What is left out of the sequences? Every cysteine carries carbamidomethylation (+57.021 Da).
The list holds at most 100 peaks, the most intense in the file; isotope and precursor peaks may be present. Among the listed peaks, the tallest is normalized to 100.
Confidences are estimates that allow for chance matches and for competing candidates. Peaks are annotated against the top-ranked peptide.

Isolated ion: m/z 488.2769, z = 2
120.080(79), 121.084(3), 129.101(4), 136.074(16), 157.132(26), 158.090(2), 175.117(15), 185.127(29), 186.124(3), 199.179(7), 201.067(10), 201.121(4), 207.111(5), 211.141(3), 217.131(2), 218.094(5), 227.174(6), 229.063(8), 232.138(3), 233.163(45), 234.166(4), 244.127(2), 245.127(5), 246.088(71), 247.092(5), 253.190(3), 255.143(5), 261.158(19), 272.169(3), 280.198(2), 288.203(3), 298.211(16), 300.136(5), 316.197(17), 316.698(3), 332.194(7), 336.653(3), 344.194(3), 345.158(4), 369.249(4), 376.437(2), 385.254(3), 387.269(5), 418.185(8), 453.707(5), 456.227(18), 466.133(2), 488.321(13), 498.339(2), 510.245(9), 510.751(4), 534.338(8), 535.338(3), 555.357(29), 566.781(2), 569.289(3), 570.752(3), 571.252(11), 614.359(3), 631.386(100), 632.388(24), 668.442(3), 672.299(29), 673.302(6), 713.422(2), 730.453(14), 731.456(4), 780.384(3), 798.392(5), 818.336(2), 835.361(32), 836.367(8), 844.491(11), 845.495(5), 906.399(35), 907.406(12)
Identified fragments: [(175.117, "y1"), (288.203, "y2"), (387.269, "y3"), (534.338, "y4"), (631.386, "y5"), (316.197, "y5(2+)"), (730.453, "y6"), (844.491, "y7"), (246.088, "b2"), (345.158, "b3"), (158.090, "y1-NH3"), (614.359, "y5-NH3"), (713.422, "y6-NH3"), (229.063, "b2-NH3"), (218.094, "a2"), (217.131, "internal PF-CO"), (245.127, "internal PF"), (344.194, "internal VPF"), (120.080, "immonium F"), (121.084, "immonium F+i"), (247.092, "b2+i"), (316.698, "y5(2+)+i"), (535.338, "y4+i"), (632.388, "y5+i"), (731.456, "y6+i"), (845.495, "y7+i")]
Candidates:
* MNVPFVLR	99%
Chemical formula: C45H74N12O10S
Monoisotopic mass: 974.5372 Da
Share of listed intensity explained: 46%
Probably mixed in: FLALLAYTDSHGR (3+, m/z 488.59): y2 232.138, b2 261.158, b3 332.194, y4 456.227, y5 571.252, y6 672.299, y7 835.361, y8 906.399

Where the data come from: Digestion enzyme: trypsin. Instrument: Orbitrap Exploris 480; fragmentation: HCD.